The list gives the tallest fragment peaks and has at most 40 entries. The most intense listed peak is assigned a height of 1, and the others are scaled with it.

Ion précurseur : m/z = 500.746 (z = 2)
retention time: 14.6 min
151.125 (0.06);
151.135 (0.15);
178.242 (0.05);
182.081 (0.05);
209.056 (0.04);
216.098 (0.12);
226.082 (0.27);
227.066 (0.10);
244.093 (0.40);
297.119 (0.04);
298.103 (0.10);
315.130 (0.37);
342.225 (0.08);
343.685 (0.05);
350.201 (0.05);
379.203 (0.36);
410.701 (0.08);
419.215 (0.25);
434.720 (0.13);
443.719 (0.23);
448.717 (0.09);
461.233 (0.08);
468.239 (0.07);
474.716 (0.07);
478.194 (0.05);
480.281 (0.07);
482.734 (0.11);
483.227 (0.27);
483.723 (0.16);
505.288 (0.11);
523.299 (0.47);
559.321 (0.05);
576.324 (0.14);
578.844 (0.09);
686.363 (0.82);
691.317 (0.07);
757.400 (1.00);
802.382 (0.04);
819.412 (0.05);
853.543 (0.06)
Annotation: 182.081: y1 | 216.098: a2 | 226.082: b2-H2O | 227.066: b2-NH3 | 244.093: b2 | 297.119: b3-H2O | 298.103: b3-NH3 | 315.130: b3 | 342.225: int. GRK | 343.685: y5²⁺ | 379.203: y6²⁺ | 434.720: y7-H2O²⁺ | 478.194: b4 | 505.288: y4-H2O | 523.299: y4 | 686.363: y5 | 691.317: b6 | 757.400: y6 | 802.382: b7-NH3 | 819.412: b7
Match: NEAYGRKY, probability 99%
Modified residues: none; Theoretical neutral mass: 999.4774 Da; Explained intensity: 68%; Backbone bonds with an ion: 5 of 7; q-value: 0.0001; Protein match: Tubulin beta-1 chain (TUBB1, Q9H4B7); Observed mass: 999.477 Da

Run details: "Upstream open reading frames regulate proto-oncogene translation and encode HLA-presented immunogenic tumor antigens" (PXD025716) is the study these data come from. Species: Homo sapiens. The sample: material: CD34-enriched hematopoietic progenitor cells from mobilized blood; clinical group: benign (no hematological malignancy); extract: HLA class I peptides (W6/32 immunoaffinity); method: nano-LC-MS/MS, Orbitrap Fusion Lumos, CID, positive. The peptides were measured without protease digestion. Dissociation method: CID.